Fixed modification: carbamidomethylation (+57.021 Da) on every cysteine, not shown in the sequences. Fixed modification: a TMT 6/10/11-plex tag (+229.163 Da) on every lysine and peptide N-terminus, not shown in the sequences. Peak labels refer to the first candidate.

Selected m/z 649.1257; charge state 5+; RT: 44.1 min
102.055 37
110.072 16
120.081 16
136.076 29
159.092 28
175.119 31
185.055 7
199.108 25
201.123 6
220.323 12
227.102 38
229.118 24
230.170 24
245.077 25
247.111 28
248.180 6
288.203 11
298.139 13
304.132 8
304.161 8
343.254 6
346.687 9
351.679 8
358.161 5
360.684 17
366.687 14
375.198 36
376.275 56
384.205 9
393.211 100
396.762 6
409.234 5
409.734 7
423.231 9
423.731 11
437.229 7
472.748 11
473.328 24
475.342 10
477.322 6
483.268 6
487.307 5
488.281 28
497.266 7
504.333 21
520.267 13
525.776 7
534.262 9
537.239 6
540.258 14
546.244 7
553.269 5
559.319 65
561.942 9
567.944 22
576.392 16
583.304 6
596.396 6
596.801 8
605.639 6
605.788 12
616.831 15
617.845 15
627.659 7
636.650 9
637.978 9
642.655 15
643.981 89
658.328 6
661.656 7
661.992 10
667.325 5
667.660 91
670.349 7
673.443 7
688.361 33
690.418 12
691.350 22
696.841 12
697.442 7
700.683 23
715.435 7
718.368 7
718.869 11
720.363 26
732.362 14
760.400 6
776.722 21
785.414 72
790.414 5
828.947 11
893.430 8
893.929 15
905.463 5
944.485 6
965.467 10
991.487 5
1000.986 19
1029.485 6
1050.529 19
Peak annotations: 175.119 = y1; 304.161 = y2; 375.198 = y3; 488.281 = y4; 559.319 = y5; 688.361 = y6; 785.414 = y7; 393.211 = y7^2; 1029.485 = y9; 583.304 = b3; 720.363 = b4; 360.684 = b4^2; 540.258 = b7^2; 596.801 = b8^2; 696.841 = b10^2; 732.362 = b11^2; 534.262 = b12^3; 567.944 = b13^3; 605.639 = b14^3; 965.467 = b15^2; 643.981 = b15^3; 1000.986 = b16^2; 667.660 = b16^3; 1050.529 = b17^2; 700.683 = b17^3; 776.722 = b19^3; 670.349 = y6-H2O; 384.205 = y7-H2O^2; 351.679 = b4-H2O^2; 199.108 = EP-CO internal; 201.123 = DI-CO internal; 227.102 = EP internal; 229.118 = DI internal; 245.077 = DE internal; 298.139 = PEA internal; 358.161 = LDE internal; 102.055 = immonium E; 110.072 = immonium H; 120.081 = immonium F; 230.170 = intact tag
Matches:
* EHSHPFDIAEAHTLDAVLDEPEALAER: 0.99
Modifications: only the fixed ones
Formula: C139[13C]4H218N37[15N]O48
Monoisotopic mass: 3240.5890 Da
Precursor mass error: +1.0 ppm
Share of listed intensity explained: 61%
Neutral mass: 3240.592 Da
Order taken from the database: E1-S3, P5-D7, A9-E10

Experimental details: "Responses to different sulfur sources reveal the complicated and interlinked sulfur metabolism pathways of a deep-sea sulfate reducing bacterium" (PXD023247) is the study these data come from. The biological source of the sample is Oceanidesulfovibrio marinus. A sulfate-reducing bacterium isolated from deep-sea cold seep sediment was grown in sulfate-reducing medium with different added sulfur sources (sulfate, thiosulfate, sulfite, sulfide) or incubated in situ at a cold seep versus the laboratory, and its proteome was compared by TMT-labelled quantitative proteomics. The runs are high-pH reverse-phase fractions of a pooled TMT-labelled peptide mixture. Experimental condition: run type: fraction series; strain: CS1; material: cells. Digestion enzyme: trypsin. Which instrument and fragmentation? Q Exactive Plus and HCD.